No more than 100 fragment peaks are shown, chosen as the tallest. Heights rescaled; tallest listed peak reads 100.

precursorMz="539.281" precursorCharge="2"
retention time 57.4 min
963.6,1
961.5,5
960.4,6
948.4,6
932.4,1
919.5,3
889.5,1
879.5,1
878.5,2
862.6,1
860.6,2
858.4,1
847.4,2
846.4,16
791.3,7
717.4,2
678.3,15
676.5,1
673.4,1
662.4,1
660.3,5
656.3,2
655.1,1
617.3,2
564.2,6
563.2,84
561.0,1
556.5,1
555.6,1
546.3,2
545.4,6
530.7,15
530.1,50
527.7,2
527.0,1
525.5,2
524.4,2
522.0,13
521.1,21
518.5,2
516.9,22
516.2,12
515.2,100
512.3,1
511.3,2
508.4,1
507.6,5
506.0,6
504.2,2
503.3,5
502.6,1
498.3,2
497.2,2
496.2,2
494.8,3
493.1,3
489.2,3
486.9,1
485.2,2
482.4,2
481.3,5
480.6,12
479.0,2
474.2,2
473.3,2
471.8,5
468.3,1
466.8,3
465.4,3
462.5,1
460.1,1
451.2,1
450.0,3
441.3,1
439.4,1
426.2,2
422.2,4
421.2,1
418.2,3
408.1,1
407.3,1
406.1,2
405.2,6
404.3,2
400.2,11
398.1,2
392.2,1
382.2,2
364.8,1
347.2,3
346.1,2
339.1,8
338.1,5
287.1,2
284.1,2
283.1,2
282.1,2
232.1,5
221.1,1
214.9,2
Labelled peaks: y2 = 232.1 | b3 = 287.1 | b4-H2O = 382.2 | b4 = 400.2 | y4 = 418.2 | b9++ = 480.6 | y5 = 515.2 | y5 isotope = 516.2 | p-H2O++ = 530.1 | b5 = 563.2 | b5 isotope = 564.2 | y6 = 678.3 | y7 = 791.3 | b8 = 846.4 | b8 isotope = 847.4 | y8 = 919.5 | b9 = 960.4 | b9 isotope = 961.5
Sequence: GTKIYPGENV - firm
Chemical formula: C48H76N12O16
Theoretical neutral mass: 1076.5502 Da
Share of listed intensity explained: 58%
Bond coverage: 7 of 9
Observed mass: 1076.547 Da
Cleavage: one end was not made by the enzyme
Residues whose order the peaks leave open: G1-T2, G7-E8

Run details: Experimental condition: organism: Bacillus subtilis; strain: 168 trp+; material: cells; extract: Arg-C digest; method: LTQ Orbitrap Elite, CID. Peptide fragmentation: CID. Low-resolution MS/MS; allow 0.5 m/z on fragment masses.